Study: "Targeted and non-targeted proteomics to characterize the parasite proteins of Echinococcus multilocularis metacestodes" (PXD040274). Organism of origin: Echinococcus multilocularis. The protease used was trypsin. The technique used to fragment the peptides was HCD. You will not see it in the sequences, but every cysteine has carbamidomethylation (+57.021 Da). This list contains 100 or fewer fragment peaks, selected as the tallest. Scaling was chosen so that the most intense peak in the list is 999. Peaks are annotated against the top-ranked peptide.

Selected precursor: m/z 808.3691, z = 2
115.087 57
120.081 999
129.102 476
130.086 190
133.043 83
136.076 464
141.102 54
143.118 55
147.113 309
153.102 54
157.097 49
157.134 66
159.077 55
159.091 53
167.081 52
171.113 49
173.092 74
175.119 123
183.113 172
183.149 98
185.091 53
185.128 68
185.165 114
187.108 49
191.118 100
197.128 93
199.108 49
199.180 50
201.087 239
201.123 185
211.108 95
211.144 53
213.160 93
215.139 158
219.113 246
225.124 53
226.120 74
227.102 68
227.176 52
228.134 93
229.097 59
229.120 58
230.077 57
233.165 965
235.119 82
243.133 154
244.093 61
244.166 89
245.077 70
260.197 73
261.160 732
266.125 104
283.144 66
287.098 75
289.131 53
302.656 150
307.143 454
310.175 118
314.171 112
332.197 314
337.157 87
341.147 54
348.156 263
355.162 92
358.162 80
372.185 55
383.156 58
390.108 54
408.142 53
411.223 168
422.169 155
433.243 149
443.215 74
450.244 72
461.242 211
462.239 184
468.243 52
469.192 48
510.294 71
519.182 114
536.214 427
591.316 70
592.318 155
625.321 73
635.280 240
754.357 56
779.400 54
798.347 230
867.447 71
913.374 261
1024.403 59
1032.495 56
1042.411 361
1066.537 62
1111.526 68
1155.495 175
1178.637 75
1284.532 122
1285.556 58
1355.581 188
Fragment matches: 147.113 is y1; 307.143 is y2; 422.169 is y3; 536.214 is y4; 635.280 is y5; 798.347 is y6; 913.374 is y7; 1042.411 is y8; 1155.495 is y9; 1284.532 is y10; 1355.581 is y11; 261.160 is b2; 332.197 is b3; 461.242 is b4; 129.102 is y1-18; 130.086 is y1-17; 289.131 is y2-18; 519.182 is y4-17; 1024.403 is y8-18; 233.165 is a2; 433.243 is a4; 173.092 is internal AE-28; 191.118 is internal FA-28; 201.087 is internal AE; 215.139 is internal EI-28; 219.113 is internal FA; 225.124 is internal EI-18; 230.077 is internal ND; 243.133 is internal EI; 245.077 is internal ED; 314.171 is internal AEI; 348.156 is internal FAE; 358.162 is internal IED; 390.108 is internal NDC; 408.142 is internal EDY; 443.215 is internal AEIE; 120.081 is Imm-F; 133.043 is Imm-C(cam); 136.076 is Imm-Y
Candidate: IFAEIEDYVNDCK (prob. 99%)
Modifications: only the fixed ones | Theoretical neutral mass: 1614.7236 Da | Backbone bonds with an ion: 11 of 12 | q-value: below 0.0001 | Protein match: Transmembrane gtpase mfn mitofusin 1 fzo (EmuJ_000203900, A0A087W143) | Location: 39-51 | Protein's organism: Echinococcus multilocularis